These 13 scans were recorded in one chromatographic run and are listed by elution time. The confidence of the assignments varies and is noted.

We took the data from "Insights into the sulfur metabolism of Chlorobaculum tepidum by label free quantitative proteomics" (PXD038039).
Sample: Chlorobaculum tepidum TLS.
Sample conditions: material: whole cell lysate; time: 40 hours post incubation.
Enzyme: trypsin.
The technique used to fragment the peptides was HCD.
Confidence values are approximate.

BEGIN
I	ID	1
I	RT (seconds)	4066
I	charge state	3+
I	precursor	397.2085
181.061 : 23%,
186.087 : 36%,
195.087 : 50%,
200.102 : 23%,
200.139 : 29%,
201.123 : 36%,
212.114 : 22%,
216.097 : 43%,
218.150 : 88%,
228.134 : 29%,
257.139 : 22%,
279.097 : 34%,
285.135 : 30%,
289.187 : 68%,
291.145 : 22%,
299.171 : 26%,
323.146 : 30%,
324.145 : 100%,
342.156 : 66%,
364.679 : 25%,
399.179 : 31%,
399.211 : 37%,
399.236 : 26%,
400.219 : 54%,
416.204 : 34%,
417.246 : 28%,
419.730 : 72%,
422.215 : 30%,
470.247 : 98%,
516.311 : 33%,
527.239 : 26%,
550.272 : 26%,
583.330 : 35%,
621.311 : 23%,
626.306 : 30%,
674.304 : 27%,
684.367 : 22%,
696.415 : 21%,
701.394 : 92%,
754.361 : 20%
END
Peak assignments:
y2 218.150
y3 289.187
y4 417.246
y5 516.311
y7 701.394
y8 2+ 419.730
b6 674.304
y2-H2O 200.139
y2-NH3 201.123
y4-H2O 399.236
y4-NH3 400.219
y7-NH3 684.367
int(VQA) 299.171
int(HGQ) 323.146
int(GFH) 342.156
int(GFHG) 399.179
int(HGQV) 422.215
Possible identities: {"FGFHGQVQAAK": "99%"}
Calculated mass: 1188.6040 Da
Share of listed intensity explained: 48%
Cleavages seen: 6 of 10
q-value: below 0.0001
Protein's organism: Chlorobaculum tepidum
Neutral mass: 1188.604 Da
Probably mixed in: SQYDLIASHR, 3+, precursor 397.20. Ions: b2 216.097, y3 399.211, y4 470.247, y5 583.330, y6 696.415

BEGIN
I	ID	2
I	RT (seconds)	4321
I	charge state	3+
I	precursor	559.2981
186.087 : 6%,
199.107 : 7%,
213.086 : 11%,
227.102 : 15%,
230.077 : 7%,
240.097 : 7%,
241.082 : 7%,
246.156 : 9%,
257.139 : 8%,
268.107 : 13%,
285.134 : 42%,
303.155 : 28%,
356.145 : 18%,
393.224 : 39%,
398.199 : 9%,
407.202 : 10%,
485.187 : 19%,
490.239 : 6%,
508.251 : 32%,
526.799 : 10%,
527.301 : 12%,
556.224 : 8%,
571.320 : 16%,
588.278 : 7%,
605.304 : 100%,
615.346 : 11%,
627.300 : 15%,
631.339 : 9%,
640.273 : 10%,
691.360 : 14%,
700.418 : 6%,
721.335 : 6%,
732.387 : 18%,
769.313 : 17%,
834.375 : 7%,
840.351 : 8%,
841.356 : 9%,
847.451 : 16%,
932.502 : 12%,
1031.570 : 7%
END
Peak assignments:
y5 631.339
y6 732.387
y8 932.502
y9 1031.570
b4 508.251
b2-H2O 240.097
b2-NH3 241.082
b4-H2O 490.239
b5-H2O 627.300
b7-H2O 2+ 407.202
Possible identities: {"EQLHHVSITNEQIK": "90%"}
Calculated mass: 1674.8689 Da
Share of listed intensity explained: 20%
Cleavages seen: 5 of 13
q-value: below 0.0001
Protein's organism: Chlorobaculum tepidum
Neutral mass: 1674.872 Da
Probably mixed in: FHPEEEANDPDFAR, 3+, precursor 558.58. Ions: y2 246.156, b2 285.134, y3 393.224, y5 605.304, b5 640.273, b6 769.313, y7 834.375, b7 840.351

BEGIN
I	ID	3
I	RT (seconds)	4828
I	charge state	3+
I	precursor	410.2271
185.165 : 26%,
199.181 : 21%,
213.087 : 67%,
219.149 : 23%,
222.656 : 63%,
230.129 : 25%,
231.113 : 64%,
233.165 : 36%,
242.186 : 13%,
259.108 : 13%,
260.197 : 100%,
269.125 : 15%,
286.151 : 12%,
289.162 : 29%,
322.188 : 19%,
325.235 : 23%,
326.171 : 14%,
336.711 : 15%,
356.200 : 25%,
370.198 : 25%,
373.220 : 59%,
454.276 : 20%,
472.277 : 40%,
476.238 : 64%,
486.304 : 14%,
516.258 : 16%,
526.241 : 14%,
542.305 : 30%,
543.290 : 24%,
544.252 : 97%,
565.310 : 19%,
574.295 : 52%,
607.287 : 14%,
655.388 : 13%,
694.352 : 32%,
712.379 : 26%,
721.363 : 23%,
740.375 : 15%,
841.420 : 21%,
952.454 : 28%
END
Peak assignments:
y2 260.197
y4 472.277
y2-H2O 242.186
y9-NH3 2+ 542.305
b2-NH3 259.108
b4-NH3 544.252
b6-NH3 740.375
b6-H2O 2+ 370.198
b8-NH3 952.454
b8-H2O 2+ 476.238
int(PDL) 326.171
Possible identities: {"QFERPVPDLK": "60%"}
Neutral mass: 1227.659 Da

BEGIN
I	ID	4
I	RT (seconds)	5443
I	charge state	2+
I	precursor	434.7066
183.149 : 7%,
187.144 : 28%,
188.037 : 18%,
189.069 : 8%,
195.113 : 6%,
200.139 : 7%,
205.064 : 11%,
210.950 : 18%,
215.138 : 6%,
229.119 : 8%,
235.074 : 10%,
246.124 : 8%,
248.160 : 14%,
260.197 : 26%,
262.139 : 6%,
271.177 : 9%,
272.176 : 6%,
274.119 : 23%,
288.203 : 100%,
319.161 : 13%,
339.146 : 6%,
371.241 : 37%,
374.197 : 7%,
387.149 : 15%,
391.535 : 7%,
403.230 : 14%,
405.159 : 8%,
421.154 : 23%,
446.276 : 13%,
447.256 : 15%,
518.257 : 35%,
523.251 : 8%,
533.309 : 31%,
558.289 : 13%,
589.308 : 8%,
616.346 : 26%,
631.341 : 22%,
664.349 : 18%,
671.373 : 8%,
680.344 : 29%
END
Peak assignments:
y2 260.197
y3 446.276
y4 533.309
y5 664.349
b2 205.064
Possible identities: {"GM[+15.9949]MSWLK": "75%", "GMM[+15.9949]SWLK": "15%"}
Same sequence; the site is what is uncertain.
Protein's organism: Chlorobaculum tepidum
Neutral mass: 867.399 Da

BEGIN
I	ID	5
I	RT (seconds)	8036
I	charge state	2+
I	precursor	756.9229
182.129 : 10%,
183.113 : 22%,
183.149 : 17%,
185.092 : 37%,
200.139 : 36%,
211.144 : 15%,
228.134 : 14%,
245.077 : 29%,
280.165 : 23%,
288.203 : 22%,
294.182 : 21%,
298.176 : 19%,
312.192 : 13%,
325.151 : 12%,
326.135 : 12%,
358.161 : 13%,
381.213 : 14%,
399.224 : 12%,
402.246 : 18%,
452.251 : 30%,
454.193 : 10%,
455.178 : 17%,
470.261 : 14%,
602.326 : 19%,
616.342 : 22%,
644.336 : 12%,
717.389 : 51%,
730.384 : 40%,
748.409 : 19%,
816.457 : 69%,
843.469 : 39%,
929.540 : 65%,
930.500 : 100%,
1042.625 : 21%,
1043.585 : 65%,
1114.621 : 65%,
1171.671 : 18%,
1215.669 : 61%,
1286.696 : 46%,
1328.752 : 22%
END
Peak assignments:
y2 288.203
y3 402.246
y5 602.326
y6 730.384
y7 843.469
y8 930.500
y9 1043.585
y10 1114.621
y11 1215.669
y12 1328.752
b2 185.092
b3 298.176
b4 399.224
b5 470.261
b3-H2O 280.165
b4-H2O 381.213
b5-H2O 452.251
prec-NH3 2+ 748.409
int(PL-CO) 183.149
int(PL) 211.144
int(PLT-H2O) 294.182
int(PLT) 312.192
Possible identities: {"SPLTALSLQAENLR": "99%"}
Calculated mass: 1511.8308 Da
Share of listed intensity explained: 59%
Cleavages seen: 10 of 13
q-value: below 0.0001
Protein's organism: Chlorobaculum tepidum
Neutral mass: 1511.831 Da
Probably mixed in: QVDELLVTAEQLR, 2+, precursor 757.41. Ions: b2 228.134, y5 616.342, y6 717.389, y7 816.457, y8 929.540, y9 1042.625, y10 1171.671, y11 1286.696

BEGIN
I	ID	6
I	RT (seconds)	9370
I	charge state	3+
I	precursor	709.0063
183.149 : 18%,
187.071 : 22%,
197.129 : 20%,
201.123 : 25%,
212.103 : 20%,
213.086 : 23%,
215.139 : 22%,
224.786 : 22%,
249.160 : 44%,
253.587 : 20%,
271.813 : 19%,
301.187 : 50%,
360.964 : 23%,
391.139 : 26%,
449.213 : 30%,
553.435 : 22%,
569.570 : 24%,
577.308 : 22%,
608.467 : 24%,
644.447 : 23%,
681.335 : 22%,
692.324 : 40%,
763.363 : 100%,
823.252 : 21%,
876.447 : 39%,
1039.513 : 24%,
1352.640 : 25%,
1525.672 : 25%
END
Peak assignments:
y3 301.187
y6 692.324
y7 763.363
y8 876.447
y9 1039.513
y12 1352.640
b2-CH4SO 197.129
Possible identities: {"LM[+15.9949]DIHFPDTYLADFEGPK": "90%"}
Calculated mass: 2123.9874 Da
Share of listed intensity explained: 38%
Cleavages seen: 6 of 17
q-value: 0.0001
Protein's organism: Chlorobaculum tepidum
Neutral mass: 2123.997 Da

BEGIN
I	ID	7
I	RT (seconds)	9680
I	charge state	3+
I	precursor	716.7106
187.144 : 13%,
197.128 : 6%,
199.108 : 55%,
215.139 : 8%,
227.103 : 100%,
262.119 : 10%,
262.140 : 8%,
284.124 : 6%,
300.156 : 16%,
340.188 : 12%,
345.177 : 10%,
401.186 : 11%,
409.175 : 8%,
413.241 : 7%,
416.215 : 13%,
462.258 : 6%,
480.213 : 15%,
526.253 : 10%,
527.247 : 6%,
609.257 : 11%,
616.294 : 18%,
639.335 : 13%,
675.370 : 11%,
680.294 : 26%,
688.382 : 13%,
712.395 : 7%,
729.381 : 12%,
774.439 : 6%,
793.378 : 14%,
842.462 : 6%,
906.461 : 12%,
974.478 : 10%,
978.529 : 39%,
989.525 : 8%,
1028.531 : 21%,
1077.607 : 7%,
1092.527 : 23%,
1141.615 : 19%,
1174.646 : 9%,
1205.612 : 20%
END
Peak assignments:
y4 462.258
y6 675.370
y7 774.439
y9 978.529
y10 1077.607
y11 1174.646
b3 262.119
b11 974.478
y3-H2O 345.177
Possible identities: {"GGFAPM[+15.9949]GVIGAPVGFVNVVESK": "90%"}
Calculated mass: 2147.1085 Da
Share of listed intensity explained: 17%
Cleavages seen: 7 of 21
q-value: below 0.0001
Protein's organism: Chlorobaculum tepidum
Neutral mass: 2147.110 Da

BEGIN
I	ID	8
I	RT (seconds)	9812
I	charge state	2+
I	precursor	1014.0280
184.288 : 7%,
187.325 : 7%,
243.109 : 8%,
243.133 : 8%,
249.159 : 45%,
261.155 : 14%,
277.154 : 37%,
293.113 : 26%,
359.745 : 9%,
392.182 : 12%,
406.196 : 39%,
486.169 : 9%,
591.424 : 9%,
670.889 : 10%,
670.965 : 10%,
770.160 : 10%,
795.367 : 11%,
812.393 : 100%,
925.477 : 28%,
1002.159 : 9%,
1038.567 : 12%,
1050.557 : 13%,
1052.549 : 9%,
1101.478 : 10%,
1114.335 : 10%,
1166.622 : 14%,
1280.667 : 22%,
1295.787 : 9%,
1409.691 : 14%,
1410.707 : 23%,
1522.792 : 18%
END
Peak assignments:
y6 812.393
y7 925.477
y8 1038.567
y9 1166.622
y10 1280.667
y11 1409.691
y12 1522.792
b2 277.154
b3 406.196
y6-NH3 795.367
a2 249.159
int(NQ) 243.109
int(LE) 243.133
int(YE) 293.113
int(YEV) 392.182
Possible identities: {"LYEVLENQIIPTFYER": "99%"}
Calculated mass: 2026.0411 Da
Share of listed intensity explained: 70%
Cleavages seen: 9 of 15
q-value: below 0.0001
Protein's organism: Chlorobaculum tepidum
Neutral mass: 2026.041 Da

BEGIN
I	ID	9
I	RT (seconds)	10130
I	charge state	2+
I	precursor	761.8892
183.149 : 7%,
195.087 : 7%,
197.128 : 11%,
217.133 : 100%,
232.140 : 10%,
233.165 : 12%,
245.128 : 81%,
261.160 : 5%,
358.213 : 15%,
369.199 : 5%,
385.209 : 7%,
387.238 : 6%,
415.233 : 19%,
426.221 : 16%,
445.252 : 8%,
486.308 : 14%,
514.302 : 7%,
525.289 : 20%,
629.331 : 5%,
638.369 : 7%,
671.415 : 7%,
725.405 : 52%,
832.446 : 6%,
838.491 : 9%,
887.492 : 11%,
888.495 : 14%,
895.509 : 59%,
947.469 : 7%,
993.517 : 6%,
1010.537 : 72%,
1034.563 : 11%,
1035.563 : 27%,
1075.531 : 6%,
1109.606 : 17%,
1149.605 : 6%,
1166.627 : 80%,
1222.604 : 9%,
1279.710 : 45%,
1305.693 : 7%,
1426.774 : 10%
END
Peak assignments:
y2 232.140
y5 445.252
y7 671.415
y9 887.492
y10 1034.563
Possible identities: {"MSGGGVFTDILAAAGR": "90%"}
Calculated mass: 1521.7610 Da
Share of listed intensity explained: 6%
Cleavages seen: 5 of 15
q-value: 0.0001
Protein's organism: Chlorobaculum tepidum
Neutral mass: 1521.764 Da

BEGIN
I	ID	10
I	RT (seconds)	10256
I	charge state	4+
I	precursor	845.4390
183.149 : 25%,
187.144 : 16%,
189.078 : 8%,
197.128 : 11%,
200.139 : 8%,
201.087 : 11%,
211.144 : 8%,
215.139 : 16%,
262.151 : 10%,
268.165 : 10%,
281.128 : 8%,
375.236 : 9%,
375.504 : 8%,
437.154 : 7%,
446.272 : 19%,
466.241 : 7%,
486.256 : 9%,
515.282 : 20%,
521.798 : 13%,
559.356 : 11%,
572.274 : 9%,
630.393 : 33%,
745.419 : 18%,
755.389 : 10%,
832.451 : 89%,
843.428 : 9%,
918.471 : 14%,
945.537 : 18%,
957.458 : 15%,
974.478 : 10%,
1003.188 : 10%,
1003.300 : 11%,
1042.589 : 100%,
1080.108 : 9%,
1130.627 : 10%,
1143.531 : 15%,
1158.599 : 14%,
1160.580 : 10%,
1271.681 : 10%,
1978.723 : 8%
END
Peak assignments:
y2 262.151
y3 375.236
y4 446.272
y5 559.356
y6 630.393
y7 745.419
y8 832.451
y9 945.537
y10 1042.589
y10 2+ 521.798
b4 486.256
b9 957.458
b10 1143.531
b10 2+ 572.274
b14-H2O 2+ 755.389
a2 215.139
int(PI-CO) 183.149
int(PI) 211.144
Possible identities: {"LEKDGADIDWILTGHAVGEQTSPISDALALSR": "90%"}
Calculated mass: 3377.7103 Da
Share of listed intensity explained: 65%
Cleavages seen: 12 of 31
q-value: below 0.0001
Protein's organism: Chlorobaculum tepidum
Neutral mass: 3377.727 Da

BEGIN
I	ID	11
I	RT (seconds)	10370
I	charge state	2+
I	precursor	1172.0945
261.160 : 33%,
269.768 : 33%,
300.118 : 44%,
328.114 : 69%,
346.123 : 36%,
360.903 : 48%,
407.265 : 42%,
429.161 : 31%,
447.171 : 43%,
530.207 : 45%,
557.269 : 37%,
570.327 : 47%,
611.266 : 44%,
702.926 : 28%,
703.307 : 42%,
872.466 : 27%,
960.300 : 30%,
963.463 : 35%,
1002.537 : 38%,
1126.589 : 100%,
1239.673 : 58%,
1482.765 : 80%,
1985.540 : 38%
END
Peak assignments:
y3 407.265
y4 570.327
y10 1126.589
y11 1239.673
y13 1482.765
b4 447.171
b3-H2O 300.118
b4-H2O 429.161
b5-H2O 530.207
int(FL) 261.160
int(TDE-H2O) 328.114
int(TDE) 346.123
Possible identities: {"TTDETVTIGWIGNTGNLYFLK": "90%"}
Calculated mass: 2342.1794 Da
Share of listed intensity explained: 61%
Cleavages seen: 6 of 20
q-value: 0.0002
Protein's organism: Chlorobaculum tepidum
Neutral mass: 2342.174 Da

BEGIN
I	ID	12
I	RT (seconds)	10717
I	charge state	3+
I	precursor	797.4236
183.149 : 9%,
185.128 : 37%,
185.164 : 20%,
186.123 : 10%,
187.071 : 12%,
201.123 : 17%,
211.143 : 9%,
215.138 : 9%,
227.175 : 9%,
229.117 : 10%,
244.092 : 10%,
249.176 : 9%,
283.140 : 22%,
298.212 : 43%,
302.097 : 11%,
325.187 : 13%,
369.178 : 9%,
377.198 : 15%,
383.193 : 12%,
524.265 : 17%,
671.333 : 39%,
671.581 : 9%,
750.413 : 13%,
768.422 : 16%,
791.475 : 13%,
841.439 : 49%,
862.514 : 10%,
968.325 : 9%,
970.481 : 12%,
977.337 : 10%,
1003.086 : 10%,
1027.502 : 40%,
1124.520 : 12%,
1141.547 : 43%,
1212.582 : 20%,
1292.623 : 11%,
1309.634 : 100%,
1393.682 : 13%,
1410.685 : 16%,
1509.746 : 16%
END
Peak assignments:
y3 377.198
y4 524.265
y5 671.333
y7 841.439
y8 970.481
y9 1027.502
y10 1141.547
y11 1212.582
y12 1309.634
y13 1410.685
y14 1509.746
b2 185.128
b3 298.212
b9 768.422
y10-NH3 1124.520
b9-H2O 750.413
int(DA) 187.071
int(VT) 201.123
int(IL) 227.175
int(GDA) 244.092
int(PAN) 283.140
Possible identities: {"AILVGDAAGLVTPANGEGIFFAMR": "99%"}
Calculated mass: 2389.2464 Da
Share of listed intensity explained: 73%
Cleavages seen: 14 of 23
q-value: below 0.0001
Protein's organism: Chlorobaculum tepidum
Neutral mass: 2389.249 Da

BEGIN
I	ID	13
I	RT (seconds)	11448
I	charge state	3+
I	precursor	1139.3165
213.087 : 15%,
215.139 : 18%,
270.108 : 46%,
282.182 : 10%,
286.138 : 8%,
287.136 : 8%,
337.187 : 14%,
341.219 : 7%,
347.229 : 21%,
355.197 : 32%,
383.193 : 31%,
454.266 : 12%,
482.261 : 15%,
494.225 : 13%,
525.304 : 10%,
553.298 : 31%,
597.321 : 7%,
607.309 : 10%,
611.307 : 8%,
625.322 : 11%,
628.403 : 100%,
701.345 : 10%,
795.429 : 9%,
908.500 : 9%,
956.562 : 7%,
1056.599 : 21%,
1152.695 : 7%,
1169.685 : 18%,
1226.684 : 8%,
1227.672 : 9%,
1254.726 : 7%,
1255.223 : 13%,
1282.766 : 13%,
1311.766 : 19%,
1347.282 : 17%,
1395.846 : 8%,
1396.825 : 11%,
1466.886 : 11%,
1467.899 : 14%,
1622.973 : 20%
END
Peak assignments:
y3 347.229
y6 628.403
y10 1056.599
y11 1169.685
y12 1282.766
y13 1395.846
y14 1466.886
y16 1622.973
y26 2+ 1254.726
b6 625.322
b8 795.429
b9 908.500
b5-H2O 494.225
b6-H2O 607.309
a2 215.139
a6 597.321
int(PD) 213.087
int(PDG) 270.108
int(PAL) 282.182
int(DGL) 286.138
int(GLVA) 341.219
int(LPDG) 383.193
int(PDGLV) 482.261
int(PDGLVA) 553.298
y26 2+ isotope 1255.223
y14 isotope 1467.899
Possible identities: {"ELPDGLVAIGGGSTIDLGKGVALLLTNNVPALSLK": "90%"}
Calculated mass: 3414.9338 Da
Share of listed intensity explained: 74%
Cleavages seen: 11 of 34
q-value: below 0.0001
Protein's organism: Chlorobaculum tepidum
Neutral mass: 3414.928 Da